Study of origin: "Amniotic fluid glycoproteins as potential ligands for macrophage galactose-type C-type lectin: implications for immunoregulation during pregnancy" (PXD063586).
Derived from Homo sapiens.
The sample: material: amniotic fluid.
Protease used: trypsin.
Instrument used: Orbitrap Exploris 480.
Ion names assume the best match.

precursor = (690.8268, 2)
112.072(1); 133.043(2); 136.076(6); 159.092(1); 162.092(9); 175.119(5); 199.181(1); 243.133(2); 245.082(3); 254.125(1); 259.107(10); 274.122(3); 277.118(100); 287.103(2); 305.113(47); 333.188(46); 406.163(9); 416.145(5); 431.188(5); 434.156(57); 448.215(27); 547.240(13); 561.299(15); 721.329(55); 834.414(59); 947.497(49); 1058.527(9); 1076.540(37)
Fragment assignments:
277.118	a2
834.414	y7
434.156	b3
721.329	y6
947.497	y8
305.113	b2
333.188	y3
1076.540	y9
448.215	y4
561.299	y5
547.240	b4
406.163	a3
1058.527	y9-H2O
136.076	imm Y
175.119	y1
416.145	b3-H2O
431.188	y4-NH3
274.122	LC[Carbamidomethyl] internal
243.133	EL internal
287.103	b2-H2O
133.043	imm C(cam)
Top candidate: [Delta:H(2)C(2)]-DYELLC[Carbamidomethyl]LDGTR (likely)